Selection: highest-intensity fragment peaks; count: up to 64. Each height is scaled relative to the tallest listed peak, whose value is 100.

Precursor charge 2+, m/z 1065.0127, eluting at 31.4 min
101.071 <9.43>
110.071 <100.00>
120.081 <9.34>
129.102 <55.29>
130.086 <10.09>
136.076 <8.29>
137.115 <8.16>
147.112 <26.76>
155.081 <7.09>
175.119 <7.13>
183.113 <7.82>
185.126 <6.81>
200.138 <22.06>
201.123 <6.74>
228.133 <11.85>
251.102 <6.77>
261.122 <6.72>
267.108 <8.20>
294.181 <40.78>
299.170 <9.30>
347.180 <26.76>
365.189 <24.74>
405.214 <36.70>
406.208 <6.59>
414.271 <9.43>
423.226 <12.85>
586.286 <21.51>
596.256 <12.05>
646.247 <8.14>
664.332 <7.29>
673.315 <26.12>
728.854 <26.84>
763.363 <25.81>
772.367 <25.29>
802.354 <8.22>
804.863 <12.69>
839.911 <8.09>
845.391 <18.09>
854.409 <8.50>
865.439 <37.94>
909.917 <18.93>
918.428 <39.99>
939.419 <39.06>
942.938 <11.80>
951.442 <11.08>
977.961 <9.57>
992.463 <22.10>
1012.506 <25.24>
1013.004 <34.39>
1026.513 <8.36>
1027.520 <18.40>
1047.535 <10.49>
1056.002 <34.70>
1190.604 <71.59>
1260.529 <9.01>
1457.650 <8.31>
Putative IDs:
1) NLHC[Carbamidomethyl]ALRPLDHESYEFK - 99%
Modified residues: carbamidomethylation on C4; Molecular formula: C94H141N27O28S; Calculated mass: 2128.0160 Da; Error: -2.4 ppm; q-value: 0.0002; Species: Homo sapiens
Labelled peaks: 110.071 -> immonium H | 120.081 -> immonium F | 129.102 -> y1-H2O | 130.086 -> y1-NH3 | 136.076 -> immonium Y | 147.112 -> y1 | 185.126 -> internal-AL | 200.138 -> a2 | 228.133 -> b2 | 251.102 -> internal-SY | 267.108 -> internal-HE | 294.181 -> y2 | 347.180 -> b3-H2O | 365.189 -> b3 | 405.214 -> y3-H2O | 423.226 -> y3 | 586.286 -> y4 | 596.256 -> b5 | 664.332 -> b11++ | 673.315 -> y5 | 728.854 -> b12++ | 763.363 -> b13-H2O++ | 772.367 -> b13++ | 802.354 -> y6 | 845.391 -> b14-NH3++ | 865.439 -> b7 | 909.917 -> b15-NH3++ | 918.428 -> b15++ | 939.419 -> y7 | 942.938 -> y15-NH3++ | 951.442 -> y15++ | 1056.002 -> precursor-H2O++ | 1190.604 -> b10

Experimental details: This sample is of Homo sapiens origin. The sample: strain: HEK293T; material: nuclear extract pull-down; extract: mononucleosome pull-down, in-gel digest; bait: H2AK119ub1 mononucleosome and unmodified H2A mononucleosome mixed. For digestion, trypsin was used. The peptide ions were fragmented by HCD; the mass spectrometer was Q Exactive.